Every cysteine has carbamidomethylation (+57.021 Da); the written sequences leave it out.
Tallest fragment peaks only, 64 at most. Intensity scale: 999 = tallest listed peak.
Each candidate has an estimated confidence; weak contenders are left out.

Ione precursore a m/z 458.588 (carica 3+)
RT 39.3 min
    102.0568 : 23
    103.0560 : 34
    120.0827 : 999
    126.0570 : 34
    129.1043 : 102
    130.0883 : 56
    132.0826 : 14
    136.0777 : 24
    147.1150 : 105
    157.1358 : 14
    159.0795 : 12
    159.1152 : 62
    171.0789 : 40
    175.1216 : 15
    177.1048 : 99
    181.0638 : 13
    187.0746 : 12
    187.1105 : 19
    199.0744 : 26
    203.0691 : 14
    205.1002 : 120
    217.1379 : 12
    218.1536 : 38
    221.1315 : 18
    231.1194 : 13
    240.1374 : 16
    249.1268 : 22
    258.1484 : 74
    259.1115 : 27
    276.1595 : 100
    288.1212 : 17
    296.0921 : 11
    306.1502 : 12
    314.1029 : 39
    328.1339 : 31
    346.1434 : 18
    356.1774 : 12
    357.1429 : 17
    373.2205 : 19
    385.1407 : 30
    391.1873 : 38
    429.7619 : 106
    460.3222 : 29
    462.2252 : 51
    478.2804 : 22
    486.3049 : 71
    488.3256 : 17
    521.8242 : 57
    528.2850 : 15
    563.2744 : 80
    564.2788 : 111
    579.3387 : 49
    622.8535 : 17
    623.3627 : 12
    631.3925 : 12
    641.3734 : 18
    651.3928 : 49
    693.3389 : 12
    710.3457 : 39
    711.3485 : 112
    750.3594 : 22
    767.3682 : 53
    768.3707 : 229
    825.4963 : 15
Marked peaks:
y7++: 429.7619
y1: 147.1150
y1-H2O: 129.1043
y8++: 486.3049
y9++: 521.8242
y1-NH3: 130.0883
y10++: 579.3387
b3-H2O: 314.1029
y2: 218.1536
b4-H2O: 385.1407
b2-H2O: 199.0744
a1: 102.0568
y6++: 373.2205
y11++: 622.8535
Leading candidate: ESDAILREEIAK
Probability correct: 99%
Alternatives: nothing close
Mods: none
Formula: C58H100N16O22
Share of listed intensity explained: 20%
Bond coverage: 8 of 11
Protein: GMP synthase [glutamine-hydrolyzing] (guaA, A0A1D2LS55)
Location: 412-423
Species: Brochothrix thermosphacta
Neutral mass: 1372.742 Da

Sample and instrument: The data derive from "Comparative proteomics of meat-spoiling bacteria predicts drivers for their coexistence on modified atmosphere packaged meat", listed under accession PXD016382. Sample details: material: bacterial cells; medium: meat simulation medium; time: exponential growth phase. Cleaved with trypsin. Measured on Q Exactive HF-X (HCD).